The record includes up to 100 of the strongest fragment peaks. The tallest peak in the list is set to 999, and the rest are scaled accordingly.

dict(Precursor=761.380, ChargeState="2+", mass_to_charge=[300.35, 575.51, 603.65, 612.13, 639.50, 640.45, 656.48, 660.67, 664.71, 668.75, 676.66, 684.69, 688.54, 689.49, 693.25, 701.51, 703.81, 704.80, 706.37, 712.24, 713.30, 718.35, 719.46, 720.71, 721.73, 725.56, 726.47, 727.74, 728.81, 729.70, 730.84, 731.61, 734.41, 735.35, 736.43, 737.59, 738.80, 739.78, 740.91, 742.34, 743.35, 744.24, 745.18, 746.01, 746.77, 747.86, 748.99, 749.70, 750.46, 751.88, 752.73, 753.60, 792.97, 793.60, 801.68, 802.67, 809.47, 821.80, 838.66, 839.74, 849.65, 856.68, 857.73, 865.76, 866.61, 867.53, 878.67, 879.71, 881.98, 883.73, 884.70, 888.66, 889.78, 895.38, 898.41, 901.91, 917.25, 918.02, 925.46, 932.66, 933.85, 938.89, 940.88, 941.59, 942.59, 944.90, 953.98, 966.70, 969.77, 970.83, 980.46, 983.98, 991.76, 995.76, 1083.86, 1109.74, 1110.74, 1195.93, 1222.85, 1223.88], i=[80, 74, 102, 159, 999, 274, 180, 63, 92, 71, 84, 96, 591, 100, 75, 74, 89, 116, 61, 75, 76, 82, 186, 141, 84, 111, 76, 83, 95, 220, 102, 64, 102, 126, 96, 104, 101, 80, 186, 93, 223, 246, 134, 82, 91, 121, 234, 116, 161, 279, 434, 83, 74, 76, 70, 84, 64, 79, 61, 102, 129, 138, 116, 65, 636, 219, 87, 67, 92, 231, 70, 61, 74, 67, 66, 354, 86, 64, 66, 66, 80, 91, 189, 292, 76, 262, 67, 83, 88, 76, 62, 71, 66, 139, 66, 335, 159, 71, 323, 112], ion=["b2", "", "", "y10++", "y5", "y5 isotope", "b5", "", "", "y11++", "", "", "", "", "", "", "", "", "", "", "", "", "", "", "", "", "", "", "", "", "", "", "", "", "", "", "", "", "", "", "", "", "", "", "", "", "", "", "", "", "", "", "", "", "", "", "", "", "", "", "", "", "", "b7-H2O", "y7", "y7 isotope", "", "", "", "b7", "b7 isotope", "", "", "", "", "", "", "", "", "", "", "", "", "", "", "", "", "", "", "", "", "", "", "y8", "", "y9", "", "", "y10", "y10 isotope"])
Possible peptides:
  WLLNENLPM[Oxidation]GYR | 99%
Calculated monoisotopic mass: 1520.7446 Da
Bond coverage: 6 of 11
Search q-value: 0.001
Observed mass: 1520.745 Da
Order not shown by the fragments: N6-L7, P8-R12

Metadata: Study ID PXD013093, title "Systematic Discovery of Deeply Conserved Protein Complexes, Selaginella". The origin of the sample is Selaginella moellendorffii. Experimental condition: run type: fraction series; material: green tissue; extract: native protein extract, size exclusion chromatography; fraction: SEC fraction 20. The proteins had been digested by trypsin. Instrument: Orbitrap Fusion Lumos. Low-resolution MS/MS; allow 0.5 m/z on fragment masses.